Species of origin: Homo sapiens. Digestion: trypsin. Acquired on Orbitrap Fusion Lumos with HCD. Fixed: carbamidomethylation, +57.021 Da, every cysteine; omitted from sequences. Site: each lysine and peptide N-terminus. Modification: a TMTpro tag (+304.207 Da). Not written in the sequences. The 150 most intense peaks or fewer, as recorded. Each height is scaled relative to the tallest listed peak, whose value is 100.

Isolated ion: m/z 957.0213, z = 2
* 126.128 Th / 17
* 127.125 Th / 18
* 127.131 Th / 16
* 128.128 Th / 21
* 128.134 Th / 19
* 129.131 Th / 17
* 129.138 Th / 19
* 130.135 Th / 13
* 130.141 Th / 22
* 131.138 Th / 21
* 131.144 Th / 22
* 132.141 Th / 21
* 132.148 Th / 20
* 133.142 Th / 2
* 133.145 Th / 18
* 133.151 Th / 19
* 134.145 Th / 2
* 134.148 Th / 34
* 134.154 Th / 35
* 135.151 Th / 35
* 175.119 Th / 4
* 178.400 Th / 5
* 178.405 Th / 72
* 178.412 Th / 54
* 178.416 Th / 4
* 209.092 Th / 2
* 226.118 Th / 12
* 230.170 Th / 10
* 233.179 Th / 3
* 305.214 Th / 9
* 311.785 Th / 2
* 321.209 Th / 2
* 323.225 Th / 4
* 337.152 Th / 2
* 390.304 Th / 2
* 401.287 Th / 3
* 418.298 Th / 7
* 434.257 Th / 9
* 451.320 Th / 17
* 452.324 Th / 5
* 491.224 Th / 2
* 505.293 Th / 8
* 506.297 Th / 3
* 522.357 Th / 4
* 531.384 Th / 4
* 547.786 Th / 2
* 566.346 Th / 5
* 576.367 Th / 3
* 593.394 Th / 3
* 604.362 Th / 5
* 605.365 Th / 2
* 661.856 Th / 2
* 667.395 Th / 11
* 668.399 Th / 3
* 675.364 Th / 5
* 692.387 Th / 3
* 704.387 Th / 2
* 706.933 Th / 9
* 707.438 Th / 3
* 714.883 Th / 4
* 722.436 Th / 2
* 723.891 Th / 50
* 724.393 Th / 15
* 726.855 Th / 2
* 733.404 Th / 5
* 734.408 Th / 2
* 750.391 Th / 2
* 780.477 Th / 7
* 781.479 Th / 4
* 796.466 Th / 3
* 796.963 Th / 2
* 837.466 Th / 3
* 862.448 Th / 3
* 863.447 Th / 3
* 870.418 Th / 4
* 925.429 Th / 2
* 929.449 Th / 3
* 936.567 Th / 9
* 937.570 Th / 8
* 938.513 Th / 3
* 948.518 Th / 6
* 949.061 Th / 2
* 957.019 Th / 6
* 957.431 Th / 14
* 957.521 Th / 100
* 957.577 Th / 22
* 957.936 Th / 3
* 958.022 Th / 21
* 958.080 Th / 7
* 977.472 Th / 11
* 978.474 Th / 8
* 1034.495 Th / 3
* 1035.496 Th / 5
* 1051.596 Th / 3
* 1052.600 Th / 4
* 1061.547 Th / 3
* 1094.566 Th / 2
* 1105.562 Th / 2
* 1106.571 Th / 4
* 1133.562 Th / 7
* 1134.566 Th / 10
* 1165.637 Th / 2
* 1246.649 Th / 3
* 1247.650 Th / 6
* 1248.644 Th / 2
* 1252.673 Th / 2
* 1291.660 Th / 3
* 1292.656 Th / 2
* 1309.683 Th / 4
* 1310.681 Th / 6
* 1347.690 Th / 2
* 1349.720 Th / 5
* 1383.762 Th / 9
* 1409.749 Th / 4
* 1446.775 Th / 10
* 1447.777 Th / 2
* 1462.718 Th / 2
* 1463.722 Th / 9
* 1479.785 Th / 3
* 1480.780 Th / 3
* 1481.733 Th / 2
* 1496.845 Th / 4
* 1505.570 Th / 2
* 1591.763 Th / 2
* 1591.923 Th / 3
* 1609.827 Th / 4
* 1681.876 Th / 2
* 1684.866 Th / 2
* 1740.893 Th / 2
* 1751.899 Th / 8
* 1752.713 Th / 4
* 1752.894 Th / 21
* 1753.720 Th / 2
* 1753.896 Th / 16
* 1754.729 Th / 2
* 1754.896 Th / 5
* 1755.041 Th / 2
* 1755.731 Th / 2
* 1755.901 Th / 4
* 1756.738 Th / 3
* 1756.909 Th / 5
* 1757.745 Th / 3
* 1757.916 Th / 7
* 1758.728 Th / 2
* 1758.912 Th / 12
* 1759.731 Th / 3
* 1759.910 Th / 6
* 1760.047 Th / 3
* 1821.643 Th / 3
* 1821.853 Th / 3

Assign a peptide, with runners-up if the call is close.
EAVEEN(+0.98)GVITDK - 0.99

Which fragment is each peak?
126.13	tag reporter
127.13	tag reporter
127.13	tag reporter
128.13	tag reporter
128.13	tag reporter
129.13	tag reporter
129.14	tag reporter
130.14	tag reporter
130.14	tag reporter
131.14	tag reporter
131.14	tag reporter
132.14	tag reporter
132.15	tag reporter
133.14	tag reporter
133.15	tag reporter
133.15	tag reporter
134.15	tag reporter
134.15	tag reporter
134.15	tag reporter
135.15	tag reporter
305.21	tag ion
434.26	b1
451.32	y1
452.32	y1 M+1
505.29	b2
506.30	b2 M+1
566.35	y2
576.37	a3
604.36	b3
605.37	b3 M+1
667.40	y3
668.40	y3 M+1
733.40	b4
734.41	b4 M+1
780.48	y4
781.48	y4 M+1
862.45	b5
936.57	y6
937.57	y6 M+1
957.02	precursor++
977.47	b6
978.47	b6 M+1
1034.50	b7
1051.60	y7
1105.56	a8
1133.56	b8
1134.57	b8 M+1
1246.65	b9
1291.66	y9-H2O
1292.66	y9-H2O M+1
1309.68	y9
1347.69	b10
1462.72	b11
1479.79	y11
1480.78	y11 M+1

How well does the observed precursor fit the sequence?
The error is -0.3 ppm, given a calculated m/z of 957.0216.

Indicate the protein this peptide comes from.
Lymphokine-activated killer T-cell-originated protein kinase (PBK, Q96KB5), residues 216 to 227.